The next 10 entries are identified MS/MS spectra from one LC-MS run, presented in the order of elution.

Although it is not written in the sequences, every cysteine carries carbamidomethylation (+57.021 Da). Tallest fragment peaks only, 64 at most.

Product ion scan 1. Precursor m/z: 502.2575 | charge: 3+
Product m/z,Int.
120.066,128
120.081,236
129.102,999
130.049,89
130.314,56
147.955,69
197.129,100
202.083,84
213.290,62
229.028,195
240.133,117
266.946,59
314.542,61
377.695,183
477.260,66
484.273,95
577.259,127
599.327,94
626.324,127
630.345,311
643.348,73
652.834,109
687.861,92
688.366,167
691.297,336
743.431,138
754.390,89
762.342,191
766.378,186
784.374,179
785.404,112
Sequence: KALTSELANARDES, 0.90
Calculated monoisotopic mass: 1503.7529 Da | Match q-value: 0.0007 | Residues whose order the peaks leave open: K1-E6, A10-S14
Annotated peaks:
- 484.273: b5-NH3+
- 577.259: y5+
- 630.345: b6+
- 691.297: y6+
- 743.431: b7+
- 762.342: y7+

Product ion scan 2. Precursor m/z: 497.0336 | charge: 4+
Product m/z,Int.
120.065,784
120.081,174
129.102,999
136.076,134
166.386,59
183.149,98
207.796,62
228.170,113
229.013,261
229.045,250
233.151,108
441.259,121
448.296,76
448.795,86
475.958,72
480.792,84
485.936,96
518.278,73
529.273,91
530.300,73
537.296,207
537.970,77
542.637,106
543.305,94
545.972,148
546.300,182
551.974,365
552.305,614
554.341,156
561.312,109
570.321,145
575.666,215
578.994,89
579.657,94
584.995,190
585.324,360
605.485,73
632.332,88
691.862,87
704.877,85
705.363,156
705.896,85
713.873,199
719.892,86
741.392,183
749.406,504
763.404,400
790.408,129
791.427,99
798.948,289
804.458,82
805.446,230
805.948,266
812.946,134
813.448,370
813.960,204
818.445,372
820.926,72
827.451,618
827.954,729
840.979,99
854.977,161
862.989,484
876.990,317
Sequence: KVSQLQERTGRTAPTVIT, 0.90
Calculated monoisotopic mass: 1984.1065 Da | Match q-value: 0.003 | Residues whose order the peaks leave open: K1-V2, S3-E7, R8-A13, P14-T15
Annotated peaks:
- 120.065: y1+
- 228.170: b2+
- 233.151: y2+
- 485.936: b13+++
- 551.974: b15+++
- 552.305: b15+++ 13C
- 584.995: b16+++
- 585.324: b16+++ 13C
- 719.892: b13-NH3++
- 813.448: b7+
- 818.445: b15-H2O++
- 827.451: b15++
- 827.954: b15++ 13C
- 876.990: b16++

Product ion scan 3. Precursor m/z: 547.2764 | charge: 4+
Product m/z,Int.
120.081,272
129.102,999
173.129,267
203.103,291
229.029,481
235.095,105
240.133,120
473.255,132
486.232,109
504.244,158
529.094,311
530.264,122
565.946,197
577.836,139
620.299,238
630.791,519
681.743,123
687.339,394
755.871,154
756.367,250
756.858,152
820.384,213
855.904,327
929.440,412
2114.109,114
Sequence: KTVFAEHISDECKRRFY, 0.90
Calculated monoisotopic mass: 2185.0739 Da | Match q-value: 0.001 | Residues whose order the peaks leave open: K1-V3, S9-Y17
Annotated peaks:
- 120.081: immonium F
- 504.244: y11+++
- 620.299: b11-H2O++
- 630.791: y9++
- 687.339: y10++
- 755.871: y11++
- 756.367: y11++ 13C
- 820.384: y12++
- 855.904: y13++
- 929.440: y14++

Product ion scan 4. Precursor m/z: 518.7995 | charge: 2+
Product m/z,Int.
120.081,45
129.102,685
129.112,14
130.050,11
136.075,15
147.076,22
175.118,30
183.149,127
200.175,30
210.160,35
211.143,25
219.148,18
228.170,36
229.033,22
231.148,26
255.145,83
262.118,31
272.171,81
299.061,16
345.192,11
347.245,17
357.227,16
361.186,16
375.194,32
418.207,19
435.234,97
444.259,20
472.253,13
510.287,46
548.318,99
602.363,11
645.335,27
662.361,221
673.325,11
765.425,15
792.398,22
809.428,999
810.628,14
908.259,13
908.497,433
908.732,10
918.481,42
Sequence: KVFNLYPR, 0.99
Calculated monoisotopic mass: 1035.5866 Da | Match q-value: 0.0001 | Residues whose order the peaks leave open: none
Annotated peaks:
- 120.081: immonium F
- 129.112: immonium R
- 136.075: immonium Y
- 175.118: y1+
- 200.175: a2+
- 210.160: b2-H2O+
- 211.143: b2-NH3+
- 228.170: b2+
- 255.145: y2-NH3+
- 262.118: internal FN
- 272.171: y2+
- 347.245: a3+
- 357.227: b3-H2O+
- 361.186: internal VFN
- 418.207: y3-NH3+
- 435.234: y3+
- 472.253: b4-NH3+
- 510.287: parent-NH3++
- 548.318: y4+
- 602.363: b5+
- 645.335: y5-NH3+
- 662.361: y5+
- 765.425: b6+
- 792.398: y6-NH3+
- 809.428: y6+
- 908.497: y7+

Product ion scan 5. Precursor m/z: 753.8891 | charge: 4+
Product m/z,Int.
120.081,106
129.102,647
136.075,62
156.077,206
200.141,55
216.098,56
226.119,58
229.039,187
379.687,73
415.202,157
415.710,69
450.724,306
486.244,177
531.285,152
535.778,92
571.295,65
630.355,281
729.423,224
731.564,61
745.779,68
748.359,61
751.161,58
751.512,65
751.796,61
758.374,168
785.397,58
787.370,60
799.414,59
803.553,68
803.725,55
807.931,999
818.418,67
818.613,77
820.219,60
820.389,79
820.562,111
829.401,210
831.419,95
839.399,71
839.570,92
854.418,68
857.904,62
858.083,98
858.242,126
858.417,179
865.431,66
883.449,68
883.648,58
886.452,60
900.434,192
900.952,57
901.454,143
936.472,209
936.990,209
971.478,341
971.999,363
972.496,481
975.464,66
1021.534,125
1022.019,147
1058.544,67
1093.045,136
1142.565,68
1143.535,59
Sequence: KDAETAAAAAAVAAADPRGASSSSGVVVQVRE, 0.90
Calculated monoisotopic mass: 3011.5272 Da | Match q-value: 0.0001 | Residues whose order the peaks leave open: K1-A8, R18-G25, Q29-E32
Annotated peaks:
- 216.098: internal GAS
- 226.119: b2-H2O+
- 379.687: b8++
- 415.202: b9++
- 450.724: b10++
- 486.244: b11++
- 531.285: y4+
- 535.778: b12++
- 571.295: b13++
- 630.355: y5+
- 729.423: y6+
- 748.359: b17++
- 758.374: b8+
- 799.414: y16-NH3++
- 807.931: y16++
- 829.401: b9+
- 865.431: y17++
- 900.434: b10+
- 900.952: y18++
- 936.472: y19++
- 971.478: b11+
- 971.999: y20++
- 972.496: y20++ 13C
- 1021.534: y21++
- 1093.045: b25++
- 1142.565: b26++

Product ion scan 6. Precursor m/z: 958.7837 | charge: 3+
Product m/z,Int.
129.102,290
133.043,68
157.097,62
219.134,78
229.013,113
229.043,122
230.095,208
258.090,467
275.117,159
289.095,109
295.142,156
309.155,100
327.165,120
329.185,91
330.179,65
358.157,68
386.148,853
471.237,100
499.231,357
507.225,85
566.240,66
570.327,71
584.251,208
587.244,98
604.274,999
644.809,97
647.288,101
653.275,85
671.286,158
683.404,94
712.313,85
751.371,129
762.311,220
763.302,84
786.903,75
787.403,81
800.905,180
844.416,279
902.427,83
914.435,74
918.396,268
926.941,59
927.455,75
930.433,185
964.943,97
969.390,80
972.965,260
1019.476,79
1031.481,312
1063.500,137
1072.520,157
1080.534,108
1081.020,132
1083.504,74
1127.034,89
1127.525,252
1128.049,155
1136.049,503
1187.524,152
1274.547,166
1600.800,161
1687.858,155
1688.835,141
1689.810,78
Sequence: KDCGSVDGVIKEVNVSPCPTQPCQLS, 0.90
Calculated monoisotopic mass: 2873.3358 Da | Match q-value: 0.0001 | Residues whose order the peaks leave open: K1-V6, G8-V9, K11-E12, V13-N14, P17-C18, P19-Q21, C23-Q24, L25-S26
Annotated peaks:
- 129.102: internal GV-CO
- 133.043: immonium C(cam)
- 157.097: internal GV
- 219.134: y2+
- 230.095: internal PC-CO
- 258.090: internal PC
- 289.095: internal CQ
- 309.155: internal PTQ-H2O
- 327.165: internal PTQ
- 329.185: y3-H2O+
- 386.148: b3-H2O+
- 499.231: internal PCQL
- 507.225: y4+
- 584.251: internal PCPTQ
- 587.244: y5-NH3+
- 604.274: y5+
- 644.809: b12++
- 647.288: b6+
- 712.313: internal PTQPCQ
- 751.371: b14++
- 762.311: b7+
- 800.905: b15++
- 844.416: b16++
- 918.396: b9+
- 930.433: y8+
- 972.965: b18++
- 1031.481: b10+
- 1063.500: b20-NH3++
- 1127.034: b21-H2O++
- 1127.525: b21-NH3++
- 1136.049: b21++
- 1187.524: y10+
- 1274.547: y11+
- 1600.800: b15+
- 1687.858: b16+

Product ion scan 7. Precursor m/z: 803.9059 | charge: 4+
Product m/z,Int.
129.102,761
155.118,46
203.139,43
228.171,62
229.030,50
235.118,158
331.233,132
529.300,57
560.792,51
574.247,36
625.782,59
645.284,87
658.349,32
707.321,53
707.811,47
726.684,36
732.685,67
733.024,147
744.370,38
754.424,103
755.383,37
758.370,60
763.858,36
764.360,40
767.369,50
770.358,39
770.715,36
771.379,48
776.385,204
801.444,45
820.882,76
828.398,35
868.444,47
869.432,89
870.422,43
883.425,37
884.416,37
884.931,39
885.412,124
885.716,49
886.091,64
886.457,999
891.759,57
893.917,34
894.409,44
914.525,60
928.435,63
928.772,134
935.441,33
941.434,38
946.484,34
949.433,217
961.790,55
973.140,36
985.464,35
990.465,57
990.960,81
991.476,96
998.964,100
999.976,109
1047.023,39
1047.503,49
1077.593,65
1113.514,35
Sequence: KLATDKNDPHLCDFIETHYLNEQVKAI, 0.99
Calculated monoisotopic mass: 3211.5972 Da | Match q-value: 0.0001 | Residues whose order the peaks leave open: K1-D5, K6-D8, P9-H10, C12-F14, N21-Q23, A26-I27
Annotated peaks:
- 203.139: y2+
- 228.171: internal VK
- 235.118: internal PH
- 331.233: y3+
- 529.300: b5+
- 560.792: b10++
- 658.349: y11++
- 776.385: y19+++
- 801.444: y7+
- 828.398: b14++
- 868.444: b8-H2O+
- 869.432: b8-NH3+
- 884.931: b15++
- 886.457: b8+
- 914.525: y8+
- 928.435: b23+++
- 928.772: b23+++ 13C
- 990.465: y16++
- 990.960: b17-H2O++
- 991.476: b17-NH3++
- 999.976: b17++
- 1047.023: y17++
- 1077.593: y9+

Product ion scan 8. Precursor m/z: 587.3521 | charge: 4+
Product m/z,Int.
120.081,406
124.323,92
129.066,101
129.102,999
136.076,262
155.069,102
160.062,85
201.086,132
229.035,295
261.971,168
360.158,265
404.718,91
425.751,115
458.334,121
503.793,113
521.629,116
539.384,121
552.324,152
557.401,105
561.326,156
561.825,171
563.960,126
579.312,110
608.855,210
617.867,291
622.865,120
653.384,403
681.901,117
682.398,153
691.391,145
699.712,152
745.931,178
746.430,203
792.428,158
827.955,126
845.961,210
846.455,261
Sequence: KKGNTALHIASLAGQAEVVKVLV, 0.90
Calculated monoisotopic mass: 2345.3795 Da | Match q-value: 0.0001 | Residues whose order the peaks leave open: G3-H8, I9-S11, A16-E17, K20-V23
Annotated peaks:
- 129.066: internal AG
- 129.102: b2++
- 201.086: internal AE
- 425.751: b8++
- 458.334: y4+
- 552.324: b11-H2O++
- 557.401: y5+
- 561.326: b11++
- 561.825: b11++ 13C
- 608.855: b12-H2O++
- 617.867: b12++
- 653.384: b13++
- 681.901: b14++
- 682.398: b14++ 13C
- 745.931: b15++
- 746.430: b15++ 13C
- 845.961: b17++

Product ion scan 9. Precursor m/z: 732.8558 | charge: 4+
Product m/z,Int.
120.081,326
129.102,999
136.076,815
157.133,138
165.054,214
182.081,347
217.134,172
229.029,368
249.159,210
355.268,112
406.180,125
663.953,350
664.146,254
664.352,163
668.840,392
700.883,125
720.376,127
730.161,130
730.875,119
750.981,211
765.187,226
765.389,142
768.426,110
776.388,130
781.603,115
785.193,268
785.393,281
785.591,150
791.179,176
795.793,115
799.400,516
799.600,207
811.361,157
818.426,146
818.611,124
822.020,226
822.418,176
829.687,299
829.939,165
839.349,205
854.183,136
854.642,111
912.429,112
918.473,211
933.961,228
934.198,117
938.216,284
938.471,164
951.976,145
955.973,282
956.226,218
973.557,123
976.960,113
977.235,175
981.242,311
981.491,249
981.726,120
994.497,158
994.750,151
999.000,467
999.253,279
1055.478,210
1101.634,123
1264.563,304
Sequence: KLIKDDFLQQNGYTPYDRFCPFY, 0.90
Calculated monoisotopic mass: 2927.3953 Da | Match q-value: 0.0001 | Residues whose order the peaks leave open: K1-I3, K4-L8, Q10-G12, Y13-T14, P15-F22
Annotated peaks:
- 120.081: immonium F
- 136.076: immonium Y
- 182.081: y1+
- 355.268: b3+
- 700.883: b12++
- 973.557: b8+
- 1101.634: b9+
- 1264.563: y9+

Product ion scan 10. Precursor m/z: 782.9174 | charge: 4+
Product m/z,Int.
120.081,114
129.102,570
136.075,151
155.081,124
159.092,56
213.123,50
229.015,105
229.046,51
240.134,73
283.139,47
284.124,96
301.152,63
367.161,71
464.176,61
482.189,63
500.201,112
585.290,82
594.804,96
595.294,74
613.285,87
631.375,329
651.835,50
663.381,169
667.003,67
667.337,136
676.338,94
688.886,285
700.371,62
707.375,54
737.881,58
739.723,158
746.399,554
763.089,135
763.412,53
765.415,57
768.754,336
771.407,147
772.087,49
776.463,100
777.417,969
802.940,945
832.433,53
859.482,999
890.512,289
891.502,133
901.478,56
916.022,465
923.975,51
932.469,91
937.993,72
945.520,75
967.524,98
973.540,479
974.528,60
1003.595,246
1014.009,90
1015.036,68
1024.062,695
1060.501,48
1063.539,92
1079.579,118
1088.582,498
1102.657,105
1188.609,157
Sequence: KTEISFRPNDPKSYEAYVLNIVRFLE, 0.90
Calculated monoisotopic mass: 3127.6342 Da | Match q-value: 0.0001 | Residues whose order the peaks leave open: K1-D10, P11-K12, S13-Y14, E15-A16, V22-E26
Annotated peaks:
- 120.081: immonium F
- 136.075: immonium Y
- 213.123: b2-NH3+
- 594.804: b10++
- 663.381: y5+
- 676.338: b17+++
- 707.375: b12++
- 776.463: y6+
- 832.433: b14++
- 890.512: y7+
- 932.469: b16++
- 1003.595: y8+
- 1014.009: b17++
- 1063.539: b18++
- 1102.657: y9+
- 1188.609: b10+

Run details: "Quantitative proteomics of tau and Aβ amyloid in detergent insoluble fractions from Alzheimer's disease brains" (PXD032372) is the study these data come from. The sample was sourced from Homo sapiens. Recorded for this sample: material: frontal cortex; clinical group: Alzheimer's disease. Digestion was done with Lys-N. Run on Orbitrap Eclipse, fragmented with HCD.